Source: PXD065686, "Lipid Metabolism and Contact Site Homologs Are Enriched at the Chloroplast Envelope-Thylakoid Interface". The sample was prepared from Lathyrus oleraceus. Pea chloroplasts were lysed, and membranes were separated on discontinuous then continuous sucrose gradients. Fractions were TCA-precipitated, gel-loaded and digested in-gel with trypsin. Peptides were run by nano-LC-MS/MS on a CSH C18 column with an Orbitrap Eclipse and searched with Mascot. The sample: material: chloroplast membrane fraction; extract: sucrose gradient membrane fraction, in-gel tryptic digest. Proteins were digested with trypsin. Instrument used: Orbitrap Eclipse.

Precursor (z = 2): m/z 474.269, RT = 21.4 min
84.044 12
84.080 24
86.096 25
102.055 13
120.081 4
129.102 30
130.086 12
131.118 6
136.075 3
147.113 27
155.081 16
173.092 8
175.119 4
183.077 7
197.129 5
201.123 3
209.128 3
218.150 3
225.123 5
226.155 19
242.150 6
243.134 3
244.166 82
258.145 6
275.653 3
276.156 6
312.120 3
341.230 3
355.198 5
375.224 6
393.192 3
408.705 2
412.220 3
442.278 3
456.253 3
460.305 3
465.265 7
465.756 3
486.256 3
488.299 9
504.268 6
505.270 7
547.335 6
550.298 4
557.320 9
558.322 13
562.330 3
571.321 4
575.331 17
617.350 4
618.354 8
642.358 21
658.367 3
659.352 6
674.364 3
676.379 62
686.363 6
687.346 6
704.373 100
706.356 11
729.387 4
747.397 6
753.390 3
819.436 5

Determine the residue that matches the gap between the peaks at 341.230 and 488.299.
Observed difference: 147.069. Matching residue: phenylalanine (F). Residue mass: 147.068.

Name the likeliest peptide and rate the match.
RLAFSEPK, probability 99%

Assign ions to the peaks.
704.373 b6, 244.166 y2, 676.379 a6, 129.102 y1-H2O, 147.113 y1, 86.096 imm(L/I), 84.080 imm(K-NH3), 226.155 y2-H2O, 575.331 b5, 102.055 imm(E), 84.044 imm(E-H2O), 130.086 y1-NH3, 557.320 b5-H2O, 488.299 b4, 465.265 precursor-H2O^2, 687.346 b6-NH3, 547.335 a5, 686.363 b6-H2O, 355.198 y3-H2O, 120.081 imm(F), 341.230 b3, 460.305 a4, 465.756 precursor-NH3^2

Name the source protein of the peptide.
Uroporphyrinogen decarboxylase (KIW84_053866, A0A9D4WWA2, Pisum sativum), residues 207 to 214.